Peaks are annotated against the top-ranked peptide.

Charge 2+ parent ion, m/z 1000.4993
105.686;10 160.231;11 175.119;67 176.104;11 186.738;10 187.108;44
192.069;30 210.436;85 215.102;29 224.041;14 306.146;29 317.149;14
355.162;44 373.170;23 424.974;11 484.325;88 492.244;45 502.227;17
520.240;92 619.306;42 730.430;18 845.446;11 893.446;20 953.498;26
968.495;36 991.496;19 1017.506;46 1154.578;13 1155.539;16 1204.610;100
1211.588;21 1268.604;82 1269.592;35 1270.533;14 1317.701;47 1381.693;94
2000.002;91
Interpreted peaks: y1 175.119, a2 187.108, b2 215.102, internal-TGF 306.146, b4-H2O 355.162, b4 373.170, y4 484.325, b10²⁺ 492.244, b5-H2O 502.227, b5 520.240, b6 619.306, y6 730.430, y7 845.446, y17²⁺ 893.446, y9-CH4SO 953.498, prec-CH4SO²⁺ 968.495, prec-H2O²⁺ 991.496, y9 1017.506, y10 1154.578, b12 1155.539, y12-CH4SO 1204.610, y11 1211.588, y12 1268.604, y13 1381.693
Best hit: DVTGFVLGGHGDDM(ox)VPLVR
Certainty: 99%
Other possibilities: none
Calculated monoisotopic mass: 1998.9833 Da | Mass error: +0.4 ppm | Share of listed intensity explained: 73% | Bonds covered: 12 of 18 | Protein match: Malate dehydrogenase (mdh, P49814) | Location: 171-189 | Taxon: Bacillus subtilis | Precursor neutral mass: 1998.984 Da

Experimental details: The specimen is from Bacillus subtilis subsp. subtilis str. 168. Experimental condition: strain: 168. Peptides were generated by digestion with trypsin. Spectra from Q Exactive.